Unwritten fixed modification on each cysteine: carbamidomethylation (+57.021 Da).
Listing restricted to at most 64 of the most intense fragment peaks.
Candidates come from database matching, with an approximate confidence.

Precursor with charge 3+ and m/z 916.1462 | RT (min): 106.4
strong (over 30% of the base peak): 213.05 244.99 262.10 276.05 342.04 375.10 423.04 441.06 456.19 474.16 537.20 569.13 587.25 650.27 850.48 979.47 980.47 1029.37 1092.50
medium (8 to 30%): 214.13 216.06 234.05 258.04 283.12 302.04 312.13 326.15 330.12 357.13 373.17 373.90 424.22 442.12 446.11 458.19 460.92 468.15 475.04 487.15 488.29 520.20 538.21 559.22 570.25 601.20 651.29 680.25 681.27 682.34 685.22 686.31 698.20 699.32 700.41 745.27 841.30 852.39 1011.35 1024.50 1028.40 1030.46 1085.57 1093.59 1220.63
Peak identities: a2+ 234.05, y2-H2O+ 258.04, b2+ 262.10, y2+ 276.05, b3-H2O+ 357.13, b3+ 375.10, y3+ 423.04, b4-H2O+ 456.19, b4+ 474.16, y4-NH3+ 520.20, y4+ 537.20, y4+ M+1 538.21, a5+ 559.22, b5+ 587.25, y5+ 650.27, y5+ M+1 651.29, b6-H2O+ 682.34, b13++ 699.32, b6+ 700.41, y7+ 850.48, y8+ 979.47, y8+ M+1 980.47, y9+ 1092.50, y9+ M+1 1093.59, y10+ 1220.63
Candidate: [+43.0058]-SMLVLLPDEVSGLEQLESIINFEK
Conf.: 0.60

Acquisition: Protease: trypsin. Ion dissociation was performed by HCD. Fragments were measured at unit resolution, so match them within 0.5 m/z.